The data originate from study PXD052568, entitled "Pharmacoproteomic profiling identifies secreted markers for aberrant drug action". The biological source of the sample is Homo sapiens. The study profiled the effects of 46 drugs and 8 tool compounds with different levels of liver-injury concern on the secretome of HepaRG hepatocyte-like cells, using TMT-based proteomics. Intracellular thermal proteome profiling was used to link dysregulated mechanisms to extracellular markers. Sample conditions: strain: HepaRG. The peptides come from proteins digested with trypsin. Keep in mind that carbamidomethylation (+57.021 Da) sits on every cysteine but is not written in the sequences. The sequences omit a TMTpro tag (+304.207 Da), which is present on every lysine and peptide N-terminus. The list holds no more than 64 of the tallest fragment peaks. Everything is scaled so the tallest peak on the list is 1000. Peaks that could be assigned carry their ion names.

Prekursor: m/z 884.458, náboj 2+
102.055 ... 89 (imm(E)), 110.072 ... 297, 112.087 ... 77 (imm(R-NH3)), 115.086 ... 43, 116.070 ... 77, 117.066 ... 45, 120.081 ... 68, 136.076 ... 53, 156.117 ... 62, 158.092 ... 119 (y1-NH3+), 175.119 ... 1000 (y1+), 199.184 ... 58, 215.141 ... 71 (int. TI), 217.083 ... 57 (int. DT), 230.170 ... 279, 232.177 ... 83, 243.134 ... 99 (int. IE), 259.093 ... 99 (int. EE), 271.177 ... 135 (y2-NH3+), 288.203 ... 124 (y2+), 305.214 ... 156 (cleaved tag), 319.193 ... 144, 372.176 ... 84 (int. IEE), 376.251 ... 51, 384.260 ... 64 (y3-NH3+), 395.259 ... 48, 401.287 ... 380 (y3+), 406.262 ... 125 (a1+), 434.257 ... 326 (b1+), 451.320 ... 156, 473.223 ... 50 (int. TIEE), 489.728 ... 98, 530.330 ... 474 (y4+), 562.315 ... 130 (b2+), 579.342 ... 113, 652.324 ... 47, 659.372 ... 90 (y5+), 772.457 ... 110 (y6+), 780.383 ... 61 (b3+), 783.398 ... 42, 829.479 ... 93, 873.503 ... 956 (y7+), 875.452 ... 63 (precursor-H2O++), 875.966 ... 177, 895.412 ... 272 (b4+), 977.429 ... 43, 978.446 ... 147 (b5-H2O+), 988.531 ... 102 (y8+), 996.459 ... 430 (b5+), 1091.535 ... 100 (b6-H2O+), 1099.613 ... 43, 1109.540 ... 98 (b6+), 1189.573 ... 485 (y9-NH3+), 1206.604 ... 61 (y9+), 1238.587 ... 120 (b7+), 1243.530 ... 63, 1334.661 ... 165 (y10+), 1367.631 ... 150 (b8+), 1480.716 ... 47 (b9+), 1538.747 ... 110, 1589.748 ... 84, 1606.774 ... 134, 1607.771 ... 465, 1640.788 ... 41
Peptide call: EQW(+31.99)DTIEELIR
Posterior probability: 0.90
Formula: C71[13C]7H123N17[15N]2O27; Theoretical neutral mass: 1766.9011 Da; Matched intensity: 70%; Bonds covered: 10 of 10; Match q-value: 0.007; From protein: 2,4-dienoyl-CoA reductase [(3E)-enoyl-CoA-producing], mitochondrial (DECR1, Q16698); Observed mass: 1766.901 Da